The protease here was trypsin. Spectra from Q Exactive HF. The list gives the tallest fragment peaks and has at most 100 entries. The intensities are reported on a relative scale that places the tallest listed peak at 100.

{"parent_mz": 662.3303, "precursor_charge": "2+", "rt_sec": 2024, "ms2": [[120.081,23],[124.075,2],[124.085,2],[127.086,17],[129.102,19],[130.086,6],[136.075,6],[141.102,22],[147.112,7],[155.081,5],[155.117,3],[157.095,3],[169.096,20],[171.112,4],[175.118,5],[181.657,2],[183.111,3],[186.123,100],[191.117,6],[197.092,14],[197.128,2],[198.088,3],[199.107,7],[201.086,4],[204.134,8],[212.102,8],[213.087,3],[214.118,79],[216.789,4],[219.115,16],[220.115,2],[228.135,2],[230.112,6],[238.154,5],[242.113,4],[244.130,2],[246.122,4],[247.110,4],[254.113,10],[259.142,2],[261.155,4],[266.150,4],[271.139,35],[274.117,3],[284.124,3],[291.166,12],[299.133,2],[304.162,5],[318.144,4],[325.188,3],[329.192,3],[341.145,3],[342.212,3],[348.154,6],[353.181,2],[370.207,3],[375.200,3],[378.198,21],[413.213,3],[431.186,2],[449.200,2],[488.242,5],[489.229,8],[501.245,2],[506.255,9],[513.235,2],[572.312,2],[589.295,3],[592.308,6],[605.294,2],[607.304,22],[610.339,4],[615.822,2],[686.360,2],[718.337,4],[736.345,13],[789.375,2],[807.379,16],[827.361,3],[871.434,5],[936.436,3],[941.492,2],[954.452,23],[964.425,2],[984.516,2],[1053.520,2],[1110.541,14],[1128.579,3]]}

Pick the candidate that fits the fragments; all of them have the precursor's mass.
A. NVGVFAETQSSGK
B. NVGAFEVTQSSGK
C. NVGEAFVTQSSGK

A
Count of matched b and y ions: 14 for A, 10 for B and 10 for C.

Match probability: 0.99
Ions assigned: 120.081: imm. F, 129.102: y1-18, 130.086: y1-17, 147.112: y1, 157.095: int VG, 186.123: a2, 197.092: b2-17, 201.086: int AE, 204.134: y2, 212.102: int TQ-18, 214.118: b2, 230.112: int TQ, 254.113: b3-17, 271.139: b3, 291.166: y3, 304.162: int GVF, 342.212: a4, 348.154: int FAE, 353.181: b4-17, 370.207: b4, 375.200: int GVFA, 378.198: y4, 449.200: int FAET, 488.242: y5-18, 489.229: y5-17, 506.255: y5, 589.295: y6-18, 607.304: y6, 718.337: y7-18, 736.345: y7, 789.375: y8-18, 807.379: y8, 936.436: y9-18, 954.452: y9, 1053.520: y10, 1110.541: y11